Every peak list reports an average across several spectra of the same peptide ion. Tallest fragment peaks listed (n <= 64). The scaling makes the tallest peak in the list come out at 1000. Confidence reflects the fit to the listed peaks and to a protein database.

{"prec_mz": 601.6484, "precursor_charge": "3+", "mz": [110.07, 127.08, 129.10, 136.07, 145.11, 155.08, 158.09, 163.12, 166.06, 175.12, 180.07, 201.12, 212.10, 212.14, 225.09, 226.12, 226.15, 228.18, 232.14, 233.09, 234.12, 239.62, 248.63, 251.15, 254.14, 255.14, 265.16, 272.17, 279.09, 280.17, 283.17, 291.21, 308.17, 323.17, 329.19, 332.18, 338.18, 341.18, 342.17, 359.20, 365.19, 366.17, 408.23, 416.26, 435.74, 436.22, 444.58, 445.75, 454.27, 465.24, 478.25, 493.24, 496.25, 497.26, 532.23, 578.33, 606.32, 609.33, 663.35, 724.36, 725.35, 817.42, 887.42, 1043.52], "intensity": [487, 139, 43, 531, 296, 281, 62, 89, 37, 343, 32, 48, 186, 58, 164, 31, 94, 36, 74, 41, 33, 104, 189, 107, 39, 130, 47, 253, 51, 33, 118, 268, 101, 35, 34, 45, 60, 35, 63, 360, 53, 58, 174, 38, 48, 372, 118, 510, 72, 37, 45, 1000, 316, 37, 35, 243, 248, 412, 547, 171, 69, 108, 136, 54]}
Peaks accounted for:
y1: 175.12
y2: 272.17
y3: 359.20
y4: 496.25
y4++: 248.63
y5: 609.33
y6: 724.36
y7: 887.42
b1: 308.17
b2: 365.19
b3: 436.22
b4: 493.24
b5: 606.32
b6: 663.35
b8: 817.42
y1-NH3: 158.09
y2-NH3: 255.14
y3-H2O: 341.18
y3-NH3: 342.17
y4-H2O: 478.25
y4-H2O++: 239.62
a1: 280.17
a3: 408.23
a4: 465.24
a5: 578.33
internal-GP-CO: 127.08
internal-GP: 155.08
internal-GPG: 212.10
internal-HS: 225.09
internal-IH: 251.15
internal-PGV: 254.14
internal-YD: 279.09
internal-IHS: 338.18
internal-DIH: 366.17
internal-PGVYD: 532.23
imm(H): 110.07
imm(Y): 136.07
whole tag: 145.11
y4 isotope: 497.26
y6 isotope: 725.35
Rank 1: (+144.10)-YGAGIGPGVYDIHSPR, 99%
Theoretical neutral mass: 1801.9233 Da
Matched intensity: 80%
Order not fixed by the main ion series: P7-G8

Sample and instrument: Organism(s): Arabidopsis thaliana. Ion dissociation was performed by HCD.